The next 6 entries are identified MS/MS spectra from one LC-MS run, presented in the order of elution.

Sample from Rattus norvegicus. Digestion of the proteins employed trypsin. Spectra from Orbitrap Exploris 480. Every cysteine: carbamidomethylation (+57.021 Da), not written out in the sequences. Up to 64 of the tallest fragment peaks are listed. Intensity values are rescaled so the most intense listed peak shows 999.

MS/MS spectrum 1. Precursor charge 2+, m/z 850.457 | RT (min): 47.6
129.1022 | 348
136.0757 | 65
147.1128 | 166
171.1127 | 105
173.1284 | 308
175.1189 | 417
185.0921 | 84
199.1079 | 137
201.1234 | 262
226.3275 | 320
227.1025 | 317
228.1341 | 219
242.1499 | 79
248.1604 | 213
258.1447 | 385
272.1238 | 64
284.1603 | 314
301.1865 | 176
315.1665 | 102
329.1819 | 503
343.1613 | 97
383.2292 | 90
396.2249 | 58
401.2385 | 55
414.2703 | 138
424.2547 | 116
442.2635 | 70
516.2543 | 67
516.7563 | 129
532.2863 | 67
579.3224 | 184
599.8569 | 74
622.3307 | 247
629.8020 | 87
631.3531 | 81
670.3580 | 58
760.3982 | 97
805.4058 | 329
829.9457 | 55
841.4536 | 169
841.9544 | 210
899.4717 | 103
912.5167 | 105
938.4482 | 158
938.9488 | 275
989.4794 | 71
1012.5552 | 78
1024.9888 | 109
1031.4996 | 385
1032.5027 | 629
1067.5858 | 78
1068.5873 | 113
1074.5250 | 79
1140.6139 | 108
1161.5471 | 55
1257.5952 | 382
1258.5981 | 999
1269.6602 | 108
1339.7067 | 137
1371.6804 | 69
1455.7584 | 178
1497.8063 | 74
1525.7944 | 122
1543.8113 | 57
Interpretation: VQSVEQIREVASGAAR (90%)
Modified residues: none
Calculated mass: 1698.9013 Da
Matched intensity: 21%
Bond coverage: 7 of 15
Fragment matches:
  175.1189 y1
  228.1341 b2
  841.9544 prec-H2O++ isotope
  579.3224 y11++
  1455.7584 y14-NH3
  841.4536 prec-H2O++
  1525.7944 b15
  1269.6602 y12-NH3
  1140.6139 y11-NH3
  899.4717 y9-NH3
  315.1665 b3
  760.3982 y8
  631.3531 y7
  1012.5552 y10-NH3
  1497.8063 a15
  532.2863 y6
  396.2249 b4-H2O

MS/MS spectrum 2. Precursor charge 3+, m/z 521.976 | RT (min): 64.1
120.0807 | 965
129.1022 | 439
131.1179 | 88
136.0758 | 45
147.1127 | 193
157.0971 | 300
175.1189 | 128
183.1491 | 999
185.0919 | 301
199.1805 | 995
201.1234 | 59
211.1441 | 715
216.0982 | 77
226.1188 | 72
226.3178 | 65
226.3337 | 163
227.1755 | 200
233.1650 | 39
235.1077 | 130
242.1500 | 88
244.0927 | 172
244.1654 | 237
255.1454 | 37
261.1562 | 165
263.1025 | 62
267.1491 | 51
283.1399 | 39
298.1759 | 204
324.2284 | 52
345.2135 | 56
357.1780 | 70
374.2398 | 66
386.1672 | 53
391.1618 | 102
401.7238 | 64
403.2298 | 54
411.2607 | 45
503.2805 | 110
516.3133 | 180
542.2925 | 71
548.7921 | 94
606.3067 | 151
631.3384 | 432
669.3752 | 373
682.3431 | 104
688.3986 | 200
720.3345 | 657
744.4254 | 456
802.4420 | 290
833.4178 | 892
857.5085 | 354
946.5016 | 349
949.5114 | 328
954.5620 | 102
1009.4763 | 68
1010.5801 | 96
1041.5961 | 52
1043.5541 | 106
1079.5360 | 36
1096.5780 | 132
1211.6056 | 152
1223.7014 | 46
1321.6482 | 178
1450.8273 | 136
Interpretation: LLNGRPPLGFLNPR (90%)
Modified residues: none
Calculated mass: 1562.9045 Da
Matched intensity: 22%
Bond coverage: 5 of 13
Fragment matches:
  199.1805 a2
  120.0807 imm(F)
  669.3752 y12++
  227.1755 b2
  1450.8273 y13
  175.1189 y1
  1010.5801 y9
  1223.7014 y11
  255.1454 y2-NH3
Probable second peptide in the scan: SPLLDIVER (2+, m/z 521.30): b2 185.0919, b3 298.1759, y3 403.2298, b4 411.2607, y4 516.3133, y5 631.3384, y6 744.4254, y7 857.5085, y8 954.5620

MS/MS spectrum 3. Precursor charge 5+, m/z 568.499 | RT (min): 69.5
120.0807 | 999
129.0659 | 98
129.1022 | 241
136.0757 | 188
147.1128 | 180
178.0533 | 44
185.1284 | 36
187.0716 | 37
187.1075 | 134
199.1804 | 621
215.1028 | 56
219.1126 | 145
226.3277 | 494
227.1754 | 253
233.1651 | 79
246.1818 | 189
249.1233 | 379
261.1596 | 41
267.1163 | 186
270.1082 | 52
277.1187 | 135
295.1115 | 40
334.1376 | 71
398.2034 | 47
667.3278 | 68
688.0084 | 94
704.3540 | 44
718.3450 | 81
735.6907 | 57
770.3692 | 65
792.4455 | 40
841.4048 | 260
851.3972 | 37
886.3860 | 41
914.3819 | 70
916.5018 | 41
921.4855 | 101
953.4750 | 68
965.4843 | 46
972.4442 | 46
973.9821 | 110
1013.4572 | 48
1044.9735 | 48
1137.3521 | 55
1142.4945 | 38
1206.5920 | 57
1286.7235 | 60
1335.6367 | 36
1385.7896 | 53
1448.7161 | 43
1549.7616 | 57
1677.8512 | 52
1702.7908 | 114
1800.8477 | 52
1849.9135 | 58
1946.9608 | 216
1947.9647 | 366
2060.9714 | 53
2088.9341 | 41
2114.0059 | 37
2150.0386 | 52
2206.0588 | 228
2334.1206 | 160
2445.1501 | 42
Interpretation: VMDHPGNYVEPTIVTGLVHDAPIVHK (90%)
Modified residues: none
Calculated mass: 2837.4534 Da
Matched intensity: 14%
Bond coverage: 7 of 25
Fragment matches:
  129.1022 y1-H2O
  136.0757 imm(Y)
  147.1128 y1
  718.3450 b13-H2O++
  914.3819 b8
  953.4750 b18-NH3++
  1286.7235 y12
  1385.7896 y13
  1013.4572 b9
  886.3860 a8
  916.5018 y8
  1142.4945 b10
Probable second peptide in the scan: LLFEGAGSNPGDKTLEDRFFEHEVK (5+, m/z 567.88): b2 227.1754, y2 246.1818, y9 1206.5920, y10 1335.6367, y11 1448.7161, y12 1549.7616, y13 1677.8512, y15 1849.9135, y16 1946.9608

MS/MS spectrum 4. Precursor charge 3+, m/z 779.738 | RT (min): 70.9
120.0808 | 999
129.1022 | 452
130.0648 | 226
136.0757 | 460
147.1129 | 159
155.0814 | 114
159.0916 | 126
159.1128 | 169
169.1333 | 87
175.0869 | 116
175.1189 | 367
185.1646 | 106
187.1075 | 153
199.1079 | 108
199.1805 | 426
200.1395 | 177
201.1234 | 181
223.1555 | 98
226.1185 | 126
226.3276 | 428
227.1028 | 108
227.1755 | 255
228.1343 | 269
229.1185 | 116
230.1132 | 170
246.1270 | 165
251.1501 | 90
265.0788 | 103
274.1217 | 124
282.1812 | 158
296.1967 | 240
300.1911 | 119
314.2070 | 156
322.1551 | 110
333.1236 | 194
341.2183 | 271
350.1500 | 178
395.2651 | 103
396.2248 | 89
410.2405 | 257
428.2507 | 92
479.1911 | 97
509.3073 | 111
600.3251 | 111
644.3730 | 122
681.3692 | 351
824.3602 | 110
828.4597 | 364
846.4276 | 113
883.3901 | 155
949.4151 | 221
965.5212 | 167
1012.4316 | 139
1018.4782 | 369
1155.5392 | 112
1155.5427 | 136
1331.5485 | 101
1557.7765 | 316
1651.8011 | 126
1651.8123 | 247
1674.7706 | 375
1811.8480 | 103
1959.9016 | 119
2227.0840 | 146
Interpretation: LLSVLCPEESMIHPSAQIANK (90%)
Modified residues: only the fixed ones
Calculated mass: 2336.1868 Da
Matched intensity: 23%
Bond coverage: 8 of 20
Fragment matches:
  129.1022 y1-H2O
  199.1805 a2
  828.4597 y8
  227.1755 b2
  1651.8123 y15
  296.1967 b3-H2O
  965.5212 y9
  147.1129 y1
  314.2070 b3
  644.3730 y6
  1811.8480 y16
  395.2651 b4-H2O
  428.2507 y4-NH3

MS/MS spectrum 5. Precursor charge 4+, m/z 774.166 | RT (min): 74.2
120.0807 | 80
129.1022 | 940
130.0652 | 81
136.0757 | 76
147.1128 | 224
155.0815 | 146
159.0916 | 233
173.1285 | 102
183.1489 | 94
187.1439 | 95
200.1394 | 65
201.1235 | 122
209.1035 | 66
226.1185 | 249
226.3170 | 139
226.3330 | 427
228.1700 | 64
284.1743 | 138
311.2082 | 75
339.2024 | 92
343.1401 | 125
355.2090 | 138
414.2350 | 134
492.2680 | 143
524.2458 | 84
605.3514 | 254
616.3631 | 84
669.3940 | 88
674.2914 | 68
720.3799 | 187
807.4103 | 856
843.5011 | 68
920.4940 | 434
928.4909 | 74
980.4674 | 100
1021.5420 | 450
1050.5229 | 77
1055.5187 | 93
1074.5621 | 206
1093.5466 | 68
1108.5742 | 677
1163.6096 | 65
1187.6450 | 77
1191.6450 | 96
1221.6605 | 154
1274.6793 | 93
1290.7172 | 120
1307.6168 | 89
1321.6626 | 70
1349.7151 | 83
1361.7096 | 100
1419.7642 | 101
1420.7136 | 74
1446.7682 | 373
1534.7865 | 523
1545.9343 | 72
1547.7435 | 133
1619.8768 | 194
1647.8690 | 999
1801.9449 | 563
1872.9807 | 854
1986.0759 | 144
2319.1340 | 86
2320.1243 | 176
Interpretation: KVADALAKAADHVEDLPGALSTLSDLHAHK (99%)
Modified residues: none
Calculated mass: 3092.6255 Da
Matched intensity: 76%
Bond coverage: 21 of 29
Fragment matches:
  1647.8690 b16
  129.1022 y1-H2O
  807.4103 y7
  1872.9807 b19
  1108.5742 y10
  1801.9449 b18
  1534.7865 b15
  1021.5420 y9
  920.4940 y8
  1446.7682 y14
  605.3514 y5
  226.1185 int(PGA)
  147.1128 y1
  1619.8768 a16
  720.3799 y6
  1221.6605 y11
  155.0815 int(PG)
  1986.0759 b20
  492.2680 y4
  355.2090 y3
  284.1743 y2
  414.2350 b4
  201.1235 int(LS)
  1290.7172 b13
  173.1285 int(LS-CO)
  1419.7642 b14
  1361.7096 b27-NH3++
  1191.6450 b12
  1274.6793 y12-H2O
  339.2024 int(LPGA)
  669.3940 b7
  1349.7151 y13
  1187.6450 b24++
  209.1035 int(HA)
  200.1394 int(AK)
  228.1700 b2

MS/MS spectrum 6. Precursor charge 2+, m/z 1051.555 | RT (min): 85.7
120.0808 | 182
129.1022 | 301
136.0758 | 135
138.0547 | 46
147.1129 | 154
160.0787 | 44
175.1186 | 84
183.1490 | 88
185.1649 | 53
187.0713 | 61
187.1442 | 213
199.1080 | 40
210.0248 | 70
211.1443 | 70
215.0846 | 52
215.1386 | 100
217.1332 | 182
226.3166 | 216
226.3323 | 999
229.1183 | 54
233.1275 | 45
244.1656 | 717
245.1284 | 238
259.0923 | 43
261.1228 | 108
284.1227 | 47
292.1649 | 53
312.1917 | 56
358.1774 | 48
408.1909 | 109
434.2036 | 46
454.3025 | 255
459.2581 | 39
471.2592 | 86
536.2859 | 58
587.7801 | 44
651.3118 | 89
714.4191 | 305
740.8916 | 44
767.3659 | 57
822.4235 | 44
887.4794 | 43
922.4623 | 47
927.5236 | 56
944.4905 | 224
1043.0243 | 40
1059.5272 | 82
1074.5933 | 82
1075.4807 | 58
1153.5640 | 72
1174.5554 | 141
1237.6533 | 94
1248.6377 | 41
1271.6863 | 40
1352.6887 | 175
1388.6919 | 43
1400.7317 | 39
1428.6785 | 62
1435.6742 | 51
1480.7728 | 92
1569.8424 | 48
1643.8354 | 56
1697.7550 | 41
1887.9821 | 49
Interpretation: TLPFYKDYFNVPYPLPK (99%)
Modified residues: none
Calculated mass: 2101.0925 Da
Matched intensity: 63%
Bond coverage: 12 of 16
Fragment matches:
  244.1656 y2
  714.4191 y6
  129.1022 y1-H2O
  454.3025 y4
  245.1284 int(PF)
  944.4905 y15++
  187.1442 a2
  120.0808 imm(F)
  217.1332 int(PF-CO)
  1352.6887 y11
  147.1129 y1
  136.0758 imm(Y)
  408.1909 int(PFY)
  261.1228 int(PY)
  215.1386 b2
  1237.6533 y10
  1480.7728 y12
  651.3118 int(PFYKD)
  183.1490 int(LP-CO)
  471.2592 int(PYPL)
  1074.5933 y9
  211.1443 int(LP)
  536.2859 int(PFYK)
  312.1917 b3
  1643.8354 y13
  927.5236 y8
  292.1649 int(YK)
  1887.9821 y15
  358.1774 int(PYP)
  233.1275 int(PY-CO)
  822.4235 y13++
  740.8916 y12++
  1388.6919 b11
  1043.0243 prec-NH3++
  459.2581 b4